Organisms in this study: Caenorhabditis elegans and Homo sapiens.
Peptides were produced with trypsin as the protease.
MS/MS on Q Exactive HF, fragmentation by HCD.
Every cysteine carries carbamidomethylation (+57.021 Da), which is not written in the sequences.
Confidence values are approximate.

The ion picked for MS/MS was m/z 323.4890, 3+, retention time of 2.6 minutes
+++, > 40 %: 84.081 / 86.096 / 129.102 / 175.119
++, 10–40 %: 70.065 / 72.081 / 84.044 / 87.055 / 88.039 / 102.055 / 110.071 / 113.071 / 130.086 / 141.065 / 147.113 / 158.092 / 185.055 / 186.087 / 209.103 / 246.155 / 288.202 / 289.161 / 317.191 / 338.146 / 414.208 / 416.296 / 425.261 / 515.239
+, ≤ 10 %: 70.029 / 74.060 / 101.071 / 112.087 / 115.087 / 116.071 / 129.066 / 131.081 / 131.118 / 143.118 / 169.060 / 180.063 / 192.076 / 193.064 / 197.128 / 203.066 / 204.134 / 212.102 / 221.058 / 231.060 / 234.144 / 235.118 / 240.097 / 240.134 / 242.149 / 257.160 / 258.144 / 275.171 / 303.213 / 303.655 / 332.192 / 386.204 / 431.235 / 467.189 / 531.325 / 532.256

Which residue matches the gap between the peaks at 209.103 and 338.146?
Measured gap 129.043 versus residue mass 129.043: a match to glutamate (E).

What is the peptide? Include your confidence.
AHEEANAAR (confidence 99%)

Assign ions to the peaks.
84.04 immonium E-H2O
87.06 immonium N
102.06 immonium E
110.07 immonium H
112.09 immonium R-NH3
158.09 y1-NH3
175.12 y1
209.10 b2
246.16 y2
317.19 y3
338.15 b3
414.21 y4-NH3
431.24 y4
467.19 b4

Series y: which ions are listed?
y1, y2, y3 and y4.